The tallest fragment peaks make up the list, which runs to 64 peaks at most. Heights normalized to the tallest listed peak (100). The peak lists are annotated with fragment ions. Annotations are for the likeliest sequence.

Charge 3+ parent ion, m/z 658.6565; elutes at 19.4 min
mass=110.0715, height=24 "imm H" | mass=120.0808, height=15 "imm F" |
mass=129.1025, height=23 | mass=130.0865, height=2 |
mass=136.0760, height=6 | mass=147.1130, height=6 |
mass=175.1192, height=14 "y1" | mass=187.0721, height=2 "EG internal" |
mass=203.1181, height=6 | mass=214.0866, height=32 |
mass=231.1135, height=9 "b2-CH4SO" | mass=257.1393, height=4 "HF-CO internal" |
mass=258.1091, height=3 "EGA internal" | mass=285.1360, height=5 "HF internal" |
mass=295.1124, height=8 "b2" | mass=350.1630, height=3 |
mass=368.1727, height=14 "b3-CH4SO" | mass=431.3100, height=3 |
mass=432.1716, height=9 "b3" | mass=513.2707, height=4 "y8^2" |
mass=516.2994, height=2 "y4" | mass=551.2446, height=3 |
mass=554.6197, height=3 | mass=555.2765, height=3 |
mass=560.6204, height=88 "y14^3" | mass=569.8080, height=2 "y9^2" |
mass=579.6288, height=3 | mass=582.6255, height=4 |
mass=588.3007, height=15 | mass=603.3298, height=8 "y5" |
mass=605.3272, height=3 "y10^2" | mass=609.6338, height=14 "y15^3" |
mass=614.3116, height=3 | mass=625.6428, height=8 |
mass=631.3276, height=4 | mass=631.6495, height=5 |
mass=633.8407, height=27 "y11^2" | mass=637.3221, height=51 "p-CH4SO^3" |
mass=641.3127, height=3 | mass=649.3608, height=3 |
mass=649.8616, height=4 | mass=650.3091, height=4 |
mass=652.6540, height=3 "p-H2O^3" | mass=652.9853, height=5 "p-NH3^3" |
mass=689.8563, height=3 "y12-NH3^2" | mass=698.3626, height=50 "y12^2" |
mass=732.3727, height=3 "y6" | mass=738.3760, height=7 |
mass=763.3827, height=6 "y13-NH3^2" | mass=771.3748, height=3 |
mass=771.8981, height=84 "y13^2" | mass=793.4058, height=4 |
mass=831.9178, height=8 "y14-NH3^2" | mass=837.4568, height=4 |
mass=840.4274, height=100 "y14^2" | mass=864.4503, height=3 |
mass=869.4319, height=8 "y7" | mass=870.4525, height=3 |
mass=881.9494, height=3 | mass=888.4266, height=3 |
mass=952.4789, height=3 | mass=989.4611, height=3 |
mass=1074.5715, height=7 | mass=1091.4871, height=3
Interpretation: FM(ox)HFEGAIRHESPLMR, 0.99
PTMs: oxidation on M2 | Formula: C87H132N26O23S2 | Intensity explained: 75% | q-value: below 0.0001 | Protein: Tungsten-containing formylmethanofuran dehydrogenase 2 subunit B (fwdB, Q6LWL8) | Residues: 42-57 | Protein's organism: Methanococcus maripaludis | Order not shown by the fragments: P13-M15

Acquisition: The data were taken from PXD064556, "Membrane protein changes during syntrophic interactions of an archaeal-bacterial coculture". The study's record names Nitratidesulfovibrio vulgaris str. Hildenborough and Methanococcus maripaludis S2. Recorded for this sample: treatment: monoculture; material: whole cells; medium: CCMA medium, anaerobic, 37 °C; time: stationary phase. Proteins were proteolysed with trypsin. Instrument: Orbitrap Exploris 480; fragmentation: HCD.